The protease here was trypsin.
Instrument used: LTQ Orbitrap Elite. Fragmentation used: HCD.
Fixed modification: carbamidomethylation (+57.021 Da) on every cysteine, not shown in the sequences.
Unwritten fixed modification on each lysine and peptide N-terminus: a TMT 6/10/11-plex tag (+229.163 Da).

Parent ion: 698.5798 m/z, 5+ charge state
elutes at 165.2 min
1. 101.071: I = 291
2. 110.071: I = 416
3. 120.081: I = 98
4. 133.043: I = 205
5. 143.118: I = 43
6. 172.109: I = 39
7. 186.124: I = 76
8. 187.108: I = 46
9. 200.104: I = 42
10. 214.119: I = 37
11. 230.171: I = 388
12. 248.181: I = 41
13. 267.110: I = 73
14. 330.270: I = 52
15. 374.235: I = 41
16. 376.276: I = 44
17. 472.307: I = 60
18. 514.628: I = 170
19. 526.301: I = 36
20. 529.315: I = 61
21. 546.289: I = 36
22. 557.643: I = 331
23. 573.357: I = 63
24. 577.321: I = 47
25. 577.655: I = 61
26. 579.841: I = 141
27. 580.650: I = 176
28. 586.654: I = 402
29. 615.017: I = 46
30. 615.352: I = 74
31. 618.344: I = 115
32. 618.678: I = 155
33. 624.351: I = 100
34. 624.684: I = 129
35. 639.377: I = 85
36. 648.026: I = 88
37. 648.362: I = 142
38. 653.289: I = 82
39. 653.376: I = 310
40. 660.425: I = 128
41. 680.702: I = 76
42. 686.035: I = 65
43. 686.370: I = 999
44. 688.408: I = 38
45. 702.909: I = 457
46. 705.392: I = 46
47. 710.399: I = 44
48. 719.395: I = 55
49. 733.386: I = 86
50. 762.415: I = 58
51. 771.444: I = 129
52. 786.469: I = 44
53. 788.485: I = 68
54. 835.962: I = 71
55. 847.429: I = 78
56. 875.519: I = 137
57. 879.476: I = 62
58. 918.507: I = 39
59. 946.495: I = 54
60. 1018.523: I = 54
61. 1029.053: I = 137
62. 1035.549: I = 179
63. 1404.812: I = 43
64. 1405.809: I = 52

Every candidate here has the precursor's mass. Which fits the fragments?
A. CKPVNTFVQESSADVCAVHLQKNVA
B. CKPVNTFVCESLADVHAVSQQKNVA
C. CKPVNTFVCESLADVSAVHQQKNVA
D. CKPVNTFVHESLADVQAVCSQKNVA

Option D: CKPVNTFVHESLADVQAVCSQKNVA. In terms of matched b and y ions, the counts are 9 for A, 9 for B, 9 for C and 21 for D.

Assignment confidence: near certain, 99%
Fragment annotation: {"imm. Q": 101.071, "imm. H": 110.071, "imm. F": 120.081, "imm. C(cam)": 133.043, "int(QA-CO)": 172.109, "int(VN-CO)": 186.124, "int(QA)": 200.104, "int(VN)": 214.119, "tag ion": 230.171, "int(HE)": 267.110, "b2²⁺": 374.235, "int(KN)": 472.307, "b9³⁺": 514.628, "b5²⁺": 529.315, "b10³⁺": 557.643, "int(SQK)": 573.357, "b6²⁺": 579.841, "b11³⁺": 586.654, "b12³⁺": 624.351, "b12³⁺ iso1": 624.684, "b13³⁺": 648.026, "b13³⁺ iso1": 648.362, "b7²⁺": 653.376, "y4": 660.425, "b14³⁺": 686.370, "b8²⁺": 702.909, "b15³⁺": 719.395, "int(CSQK)": 733.386, "b9²⁺": 771.444, "y5": 788.485, "b10²⁺": 835.962, "y6": 875.519, "b11²⁺": 879.476, "y7-NH3": 1018.523, "b14²⁺": 1029.053, "y7": 1035.549, "b8": 1404.812, "b8 iso1": 1405.809}